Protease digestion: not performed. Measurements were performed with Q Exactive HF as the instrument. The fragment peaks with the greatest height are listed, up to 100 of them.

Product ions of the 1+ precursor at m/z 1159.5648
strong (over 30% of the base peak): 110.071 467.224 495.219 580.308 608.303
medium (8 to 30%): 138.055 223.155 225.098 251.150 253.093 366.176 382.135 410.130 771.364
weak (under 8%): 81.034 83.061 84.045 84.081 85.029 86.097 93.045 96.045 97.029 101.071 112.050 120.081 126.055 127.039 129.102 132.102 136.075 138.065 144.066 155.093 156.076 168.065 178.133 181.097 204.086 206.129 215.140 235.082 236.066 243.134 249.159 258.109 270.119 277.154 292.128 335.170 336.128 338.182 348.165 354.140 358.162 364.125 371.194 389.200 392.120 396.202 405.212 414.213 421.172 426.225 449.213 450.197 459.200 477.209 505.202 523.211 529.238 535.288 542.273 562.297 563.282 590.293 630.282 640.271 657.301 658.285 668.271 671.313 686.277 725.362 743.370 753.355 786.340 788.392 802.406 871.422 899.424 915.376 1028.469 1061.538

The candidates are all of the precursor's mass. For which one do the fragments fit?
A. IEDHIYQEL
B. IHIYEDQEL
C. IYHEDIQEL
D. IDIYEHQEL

Candidate A, IEDHIYQEL.

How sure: very high, 99%
Matched peaks:
495.22 → b4
467.22 → a4
110.07 → imm(H)
608.30 → b5
580.31 → a5
366.18 → internal DHI
382.14 → internal EDH
771.36 → b6
477.21 → b4-H2O
899.42 → b7
86.10 → imm(L/I)
136.08 → imm(Y)
743.37 → a6
84.05 → imm(E-H2O)
364.13 → internal EDH-H2O
590.29 → b5-H2O
1028.47 → b8
529.24 → internal DHIY
101.07 → imm(Q)
371.19 → y3-H2O
243.13 → b2
802.41 → y6
405.21 → internal IYQ
358.16 → b3
132.10 → y1
414.21 → internal HIY
421.17 → internal YQE
753.36 → b6-H2O
542.27 → internal HIYQ
389.20 → y3
215.14 → a2